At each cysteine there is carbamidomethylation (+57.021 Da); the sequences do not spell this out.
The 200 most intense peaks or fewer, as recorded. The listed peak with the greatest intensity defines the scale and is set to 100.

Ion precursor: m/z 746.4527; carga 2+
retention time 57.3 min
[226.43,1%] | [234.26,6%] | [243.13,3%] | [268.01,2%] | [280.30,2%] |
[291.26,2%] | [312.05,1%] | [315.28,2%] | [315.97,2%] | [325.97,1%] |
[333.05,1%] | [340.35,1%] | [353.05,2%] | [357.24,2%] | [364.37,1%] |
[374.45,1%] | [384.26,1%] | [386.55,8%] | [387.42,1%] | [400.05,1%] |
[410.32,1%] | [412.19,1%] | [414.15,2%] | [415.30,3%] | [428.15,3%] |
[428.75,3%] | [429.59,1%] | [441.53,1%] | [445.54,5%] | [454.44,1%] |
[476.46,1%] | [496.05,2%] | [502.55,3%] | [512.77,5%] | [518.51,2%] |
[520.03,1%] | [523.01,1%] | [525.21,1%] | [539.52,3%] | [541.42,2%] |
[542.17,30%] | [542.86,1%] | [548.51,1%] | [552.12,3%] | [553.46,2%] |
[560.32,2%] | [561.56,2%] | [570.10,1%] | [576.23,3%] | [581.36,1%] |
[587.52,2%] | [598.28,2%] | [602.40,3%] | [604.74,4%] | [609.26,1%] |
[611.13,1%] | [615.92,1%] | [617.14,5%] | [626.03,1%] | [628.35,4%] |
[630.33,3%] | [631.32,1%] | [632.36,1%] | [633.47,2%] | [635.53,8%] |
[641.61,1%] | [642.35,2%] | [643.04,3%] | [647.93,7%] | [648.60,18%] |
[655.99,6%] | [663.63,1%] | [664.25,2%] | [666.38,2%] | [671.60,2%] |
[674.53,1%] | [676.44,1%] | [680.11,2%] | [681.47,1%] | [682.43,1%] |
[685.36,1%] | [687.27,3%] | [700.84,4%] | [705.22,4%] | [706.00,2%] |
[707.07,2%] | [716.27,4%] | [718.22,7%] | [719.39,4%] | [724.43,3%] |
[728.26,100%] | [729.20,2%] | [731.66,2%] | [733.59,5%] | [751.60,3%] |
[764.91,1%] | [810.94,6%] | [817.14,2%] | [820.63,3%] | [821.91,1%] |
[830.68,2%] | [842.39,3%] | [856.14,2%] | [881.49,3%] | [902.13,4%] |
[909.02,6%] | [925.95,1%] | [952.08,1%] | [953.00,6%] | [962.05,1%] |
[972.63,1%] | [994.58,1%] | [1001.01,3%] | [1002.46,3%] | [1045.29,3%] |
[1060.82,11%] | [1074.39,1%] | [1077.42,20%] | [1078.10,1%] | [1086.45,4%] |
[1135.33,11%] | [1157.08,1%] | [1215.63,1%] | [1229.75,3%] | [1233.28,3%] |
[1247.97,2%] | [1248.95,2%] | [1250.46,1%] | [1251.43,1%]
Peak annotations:
- y10+, 1077.42
- b3+, 315.97
- b11+, 1135.33
Call: [Gln->pyro-Glu]-QFGVPVQLGLIIPK
Match confidence: 85%
Close rivals: anything else, 15%
Chemical formula: C73H118N16O17
Theoretical neutral mass: 1490.8861 Da
Cleavages seen: 3 of 13
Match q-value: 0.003
Order not fixed by the main ion series: Q1-G3, P5-I11, I12-K14

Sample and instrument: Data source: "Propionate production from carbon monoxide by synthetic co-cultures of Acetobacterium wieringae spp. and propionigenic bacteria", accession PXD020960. The study covers Acetobacterium wieringae and Anaerotignum neopropionicum DSM 3847. Sample details: strain: Acetobacterium wieringae strain JM + Anaerotignum neopropionicum DSM 3847; material: cell pellet; treatment: carbon monoxide with 20 mM acetate; medium: basal medium with 1 mM formate, 0.1 g/L yeast extract, 20 mM acetate, CO/N2/CO2 (50:30:20) headspace; time: day 15; extract: SDS lysate, in-gel trypsin digest; fraction: gel slice 3. Protease: trypsin. MS/MS on LTQ Orbitrap, fragmentation by CID. Fragment tolerance: 0.5 m/z.